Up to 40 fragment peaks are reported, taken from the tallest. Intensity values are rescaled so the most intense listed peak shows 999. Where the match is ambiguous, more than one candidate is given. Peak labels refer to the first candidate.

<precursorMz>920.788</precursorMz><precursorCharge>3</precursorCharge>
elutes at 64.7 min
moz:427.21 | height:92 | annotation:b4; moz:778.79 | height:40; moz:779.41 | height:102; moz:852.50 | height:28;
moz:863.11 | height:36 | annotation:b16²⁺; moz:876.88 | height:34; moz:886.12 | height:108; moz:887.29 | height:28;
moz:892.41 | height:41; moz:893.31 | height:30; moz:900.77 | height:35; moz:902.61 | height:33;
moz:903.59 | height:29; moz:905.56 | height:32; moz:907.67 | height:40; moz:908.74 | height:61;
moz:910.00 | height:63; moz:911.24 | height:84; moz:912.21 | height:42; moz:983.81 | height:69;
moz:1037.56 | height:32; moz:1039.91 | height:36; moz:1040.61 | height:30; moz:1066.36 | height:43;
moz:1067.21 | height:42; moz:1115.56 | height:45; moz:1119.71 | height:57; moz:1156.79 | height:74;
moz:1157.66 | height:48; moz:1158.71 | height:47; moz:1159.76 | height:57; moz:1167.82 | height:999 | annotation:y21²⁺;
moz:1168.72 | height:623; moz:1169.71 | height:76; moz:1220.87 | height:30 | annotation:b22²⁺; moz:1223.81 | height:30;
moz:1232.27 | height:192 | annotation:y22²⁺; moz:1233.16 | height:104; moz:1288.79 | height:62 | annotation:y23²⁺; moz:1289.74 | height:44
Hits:
#1 SPIEPSALEPAYYQGVYSRPVLNTS with a sodium ion in place of a proton (+21.982 Da); the site is not settled (40%)
#2 something unlisted (60%)
Measured neutral mass: 2759.342 Da

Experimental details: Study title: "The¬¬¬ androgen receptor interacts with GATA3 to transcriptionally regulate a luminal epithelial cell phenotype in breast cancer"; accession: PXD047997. Origin (species): Homo sapiens. Sample details: material: breast cancer cell line chromatin; extract: chromatin immunoprecipitation (RIME). Peptides were produced with trypsin as the protease. Instrument = LTQ Orbitrap Velos; fragmentation = CID. Fragments were measured at unit resolution, so match them within 0.5 m/z.